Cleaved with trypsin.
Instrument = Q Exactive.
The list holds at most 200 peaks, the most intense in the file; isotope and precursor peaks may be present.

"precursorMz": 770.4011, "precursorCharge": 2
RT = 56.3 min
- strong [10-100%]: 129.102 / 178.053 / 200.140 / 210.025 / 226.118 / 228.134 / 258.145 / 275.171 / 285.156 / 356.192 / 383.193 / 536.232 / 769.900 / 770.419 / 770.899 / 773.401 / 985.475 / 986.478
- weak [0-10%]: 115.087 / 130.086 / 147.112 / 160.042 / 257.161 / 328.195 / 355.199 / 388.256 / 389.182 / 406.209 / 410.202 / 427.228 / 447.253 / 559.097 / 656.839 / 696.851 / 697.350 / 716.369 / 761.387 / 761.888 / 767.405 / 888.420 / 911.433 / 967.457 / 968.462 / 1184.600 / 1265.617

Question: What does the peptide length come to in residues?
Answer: Length: 16 residues.

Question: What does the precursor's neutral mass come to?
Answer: Neutral mass: 1538.788 Da; formula: (m/z − 1.00728) × 2.

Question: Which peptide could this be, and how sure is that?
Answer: NLGAAKPN[Deamidated]GPAAAMQK (near certain)

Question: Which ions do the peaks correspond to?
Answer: [(147.112, "y1+"), (275.171, "y2+"), (406.209, "y3+"), (716.369, "y7+"), (773.401, "y8+"), (888.420, "y9+"), (985.475, "y10+"), (1184.600, "y12+"), (656.839, "y14++"), (228.134, "b2+"), (285.156, "b3+"), (356.192, "b4+"), (427.228, "b5+"), (767.405, "b8+"), (1265.617, "b14+"), (129.102, "y1-H2O+"), (130.086, "y1-NH3+"), (258.145, "y2-NH3+"), (389.182, "y3-NH3+"), (410.202, "b5-NH3+"), (200.140, "a2+"), (257.161, "a3+"), (328.195, "a4+"), (761.387, "precursor-H2O++"), (761.888, "precursor-NH3++"), (226.118, "internal GPA"), (986.478, "y10+ isotope")]

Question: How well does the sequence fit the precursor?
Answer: Calculated m/z: 770.4010; error: +0.1 ppm.